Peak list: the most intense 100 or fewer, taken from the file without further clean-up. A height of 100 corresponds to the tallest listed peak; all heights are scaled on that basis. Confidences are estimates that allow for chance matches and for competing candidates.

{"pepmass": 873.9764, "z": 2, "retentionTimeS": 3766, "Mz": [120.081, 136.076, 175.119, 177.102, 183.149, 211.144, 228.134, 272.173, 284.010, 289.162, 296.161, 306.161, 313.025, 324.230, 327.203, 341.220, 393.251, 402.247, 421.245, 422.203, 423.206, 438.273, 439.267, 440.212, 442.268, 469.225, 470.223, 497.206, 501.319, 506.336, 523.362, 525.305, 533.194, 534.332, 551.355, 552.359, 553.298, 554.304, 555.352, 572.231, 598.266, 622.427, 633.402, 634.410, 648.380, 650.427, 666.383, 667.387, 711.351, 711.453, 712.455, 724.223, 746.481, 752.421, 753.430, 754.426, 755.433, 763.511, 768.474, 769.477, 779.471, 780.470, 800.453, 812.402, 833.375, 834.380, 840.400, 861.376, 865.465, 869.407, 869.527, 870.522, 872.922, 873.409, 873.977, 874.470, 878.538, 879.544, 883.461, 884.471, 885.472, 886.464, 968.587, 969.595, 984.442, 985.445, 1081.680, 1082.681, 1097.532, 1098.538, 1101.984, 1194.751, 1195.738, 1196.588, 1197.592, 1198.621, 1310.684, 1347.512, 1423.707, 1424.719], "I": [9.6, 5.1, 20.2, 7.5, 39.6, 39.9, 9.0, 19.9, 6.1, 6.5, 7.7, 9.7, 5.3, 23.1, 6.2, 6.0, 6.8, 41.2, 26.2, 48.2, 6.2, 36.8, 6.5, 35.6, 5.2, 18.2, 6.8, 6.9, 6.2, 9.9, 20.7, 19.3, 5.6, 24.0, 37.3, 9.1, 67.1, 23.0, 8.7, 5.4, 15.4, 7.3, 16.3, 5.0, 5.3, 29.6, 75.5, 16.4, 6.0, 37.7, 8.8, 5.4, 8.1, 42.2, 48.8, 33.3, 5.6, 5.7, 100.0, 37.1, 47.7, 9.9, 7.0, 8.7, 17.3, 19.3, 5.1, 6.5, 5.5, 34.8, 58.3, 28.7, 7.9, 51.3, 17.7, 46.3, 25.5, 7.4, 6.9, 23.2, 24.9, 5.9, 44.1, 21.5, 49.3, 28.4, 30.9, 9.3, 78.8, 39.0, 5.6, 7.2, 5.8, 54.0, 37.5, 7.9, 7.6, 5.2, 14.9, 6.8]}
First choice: PLLNLVLDGTIEYMR
Estimated probability: 99%
Molecular formula: C79H131N19O23S; Calculated monoisotopic mass: 1745.9386 Da; Error: -0.2 ppm; Bond coverage: 13 of 14; Source protein: U6 snRNA-associated Sm-like protein LSm7 (LSM7, Q9UK45); Protein's organism: Homo sapiens; Neutral mass: 1745.938 Da; Residues whose order the peaks leave open: P1-L2
Fragment matches: Y immonium (136.08), y1 (175.12), a2 (183.15), b2 (211.14), y2 (306.16), b3 (324.23), int NLV (327.20), int LLN (341.22), b4-NH3 (421.25), b4 (438.27), y3 (469.23), y3 iso1 (470.22), a5 (523.36), b5-NH3 (534.33), b5 (551.36), b5 iso1 (552.36), y4 (598.27), a6 (622.43), b6-NH3 (633.40), b6-NH3 iso1 (634.41), b6 (650.43), y5 (711.35), b7-NH3 (746.48), b7 (763.51), y6 (812.40), precursor-NH3++ (865.47), y7 (869.41), precursor++ (873.98), b8 (878.54), b8 iso1 (879.54), y8 (984.44), y8 iso1 (985.45), y9 (1097.53), y9 iso1 (1098.54), y10 (1196.59), y10 iso1 (1197.59), y12 (1423.71), y12 iso1 (1424.72)

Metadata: The sample was taken from Homo sapiens. Spectra were acquired by HCD fragmentation.